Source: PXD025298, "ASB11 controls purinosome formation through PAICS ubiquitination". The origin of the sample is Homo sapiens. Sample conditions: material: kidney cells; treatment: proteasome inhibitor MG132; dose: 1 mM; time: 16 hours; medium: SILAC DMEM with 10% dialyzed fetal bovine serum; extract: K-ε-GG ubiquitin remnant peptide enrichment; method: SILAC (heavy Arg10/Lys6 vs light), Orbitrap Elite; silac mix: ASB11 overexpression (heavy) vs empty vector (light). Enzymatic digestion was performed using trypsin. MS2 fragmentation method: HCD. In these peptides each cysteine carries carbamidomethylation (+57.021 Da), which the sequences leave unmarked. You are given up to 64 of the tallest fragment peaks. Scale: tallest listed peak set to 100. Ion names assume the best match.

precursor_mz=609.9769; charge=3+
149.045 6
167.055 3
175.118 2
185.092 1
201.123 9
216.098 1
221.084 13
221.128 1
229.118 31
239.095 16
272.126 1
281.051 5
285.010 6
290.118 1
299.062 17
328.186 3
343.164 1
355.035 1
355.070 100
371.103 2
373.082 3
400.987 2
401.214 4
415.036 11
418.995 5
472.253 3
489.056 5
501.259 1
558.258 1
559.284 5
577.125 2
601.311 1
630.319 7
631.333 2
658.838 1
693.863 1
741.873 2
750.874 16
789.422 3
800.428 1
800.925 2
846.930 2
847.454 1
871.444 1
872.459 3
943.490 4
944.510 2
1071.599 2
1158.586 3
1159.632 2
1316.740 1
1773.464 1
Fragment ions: 229.118: b2, 750.874: y14(2+), 201.123: a2, 630.319: y6, 559.284: y5, 401.214: y3, 943.490: y8, 872.459: y7, 1158.586: y10, 328.186: b3, 472.253: y4, 741.873: y14-H2O(2+), 631.333: y6 isotope, 175.118: y1, 658.838: y12(2+), 343.164: PSSA internal, 558.258: PSSASQ internal, 272.126: PSS internal
Top hit: VEVPSSASQAK[GG]ASAPER
P(correct): 99%
Other candidates: none
Mods: a diglycine remnant of ubiquitin on K11
Elemental formula: C75H126N24O29
Theoretical neutral mass: 1826.9123 Da
Precursor mass error: -1.8 ppm
Explained intensity: 31%
Cleavages seen: 11 of 16
Protein's organism: Homo sapiens
Observed mass: 1826.909 Da